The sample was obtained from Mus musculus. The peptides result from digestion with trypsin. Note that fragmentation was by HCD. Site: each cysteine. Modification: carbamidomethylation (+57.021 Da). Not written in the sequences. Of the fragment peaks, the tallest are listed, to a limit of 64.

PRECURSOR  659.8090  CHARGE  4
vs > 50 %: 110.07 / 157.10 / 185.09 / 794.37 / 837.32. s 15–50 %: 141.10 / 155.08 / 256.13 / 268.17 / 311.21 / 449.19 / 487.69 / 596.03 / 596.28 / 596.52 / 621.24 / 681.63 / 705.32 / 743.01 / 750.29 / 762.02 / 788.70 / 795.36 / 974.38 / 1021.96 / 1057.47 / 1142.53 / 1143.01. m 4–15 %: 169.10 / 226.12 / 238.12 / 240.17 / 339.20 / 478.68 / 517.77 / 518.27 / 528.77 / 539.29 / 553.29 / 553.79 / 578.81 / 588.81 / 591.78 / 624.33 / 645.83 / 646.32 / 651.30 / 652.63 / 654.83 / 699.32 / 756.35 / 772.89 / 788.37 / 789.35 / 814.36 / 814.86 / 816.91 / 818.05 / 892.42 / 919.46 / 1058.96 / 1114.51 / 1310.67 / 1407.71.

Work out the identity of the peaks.
449.19 y3, 621.24 y5, 750.29 y6, 837.32 y7, 974.38 y8, 487.69 y8^2, 814.36 y15^2, 892.42 y16^2, 652.63 y18^3, 1021.96 y19^2, 681.63 y19^3, 1057.47 y20^2, 705.32 y20^3, 743.01 y21^3, 1142.53 y22^2, 762.02 y22^3, 794.37 y23^3, 596.03 y23^4, 818.05 y24^3, 185.09 b2, 256.13 b3, 645.83 b14^2, 478.68 y8-H2O^2, 238.12 b3-H2O, 157.10 a2, 141.10 int. PA-CO, 155.08 int. PG, 169.10 int. PA, 226.12 int. APG, 268.17 int. PGL, 339.20 int. APGL, 110.07 imm(H), 596.28 y23^4 isotope, 596.52 y23^4 2nd isotope, 814.86 y15^2 isotope

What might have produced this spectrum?
SPAPGLASGDRPPSVSSVHSEGDCNR 0.99